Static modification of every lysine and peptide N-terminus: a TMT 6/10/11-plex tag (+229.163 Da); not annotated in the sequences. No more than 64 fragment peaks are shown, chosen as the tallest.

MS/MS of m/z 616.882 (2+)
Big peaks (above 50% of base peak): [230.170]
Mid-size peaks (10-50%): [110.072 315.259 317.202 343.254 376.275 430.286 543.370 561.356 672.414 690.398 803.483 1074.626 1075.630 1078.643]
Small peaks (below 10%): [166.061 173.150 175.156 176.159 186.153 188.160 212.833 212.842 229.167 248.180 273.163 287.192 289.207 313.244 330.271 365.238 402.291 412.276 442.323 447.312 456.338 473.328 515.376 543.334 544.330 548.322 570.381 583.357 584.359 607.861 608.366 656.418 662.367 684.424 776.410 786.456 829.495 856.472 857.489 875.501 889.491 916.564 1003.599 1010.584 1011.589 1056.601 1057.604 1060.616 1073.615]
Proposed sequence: SIIENAK
Confidence: very strong, 99%
Modified residues: only the fixed ones
Elemental formula: C49[13C]8H99N11[15N]2O16
Calculated monoisotopic mass: 1231.7542 Da
Share of listed intensity explained: 51%
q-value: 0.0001
Measured neutral mass: 1231.749 Da
Matched peaks:
- cleaved tag, 230.170
- a1, 289.207
- b1, 317.202
- y1, 376.275
- a2, 402.291
- b2-H2O, 412.276
- b2, 430.286
- y2, 447.312
- a3, 515.376
- b3, 543.370
- y3-NH3, 544.330
- y3, 561.356
- parent-NH3(2+), 608.366
- b4, 672.414
- y4, 690.398
- b5, 786.456
- y5, 803.483
- a6, 829.495
- b6, 857.489
- y6, 916.564

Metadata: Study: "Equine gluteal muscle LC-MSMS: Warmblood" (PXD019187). Sample: Equus caballus. Experimental condition: strain: Warmblood; material: gluteus medius muscle; mixed groups: myofibrillar myopathy and control horses in one TMT10 set; extract: RIPA buffer protein extract, tryptic peptides. The proteins were cleaved with trypsin. Data were collected on Q Exactive HF.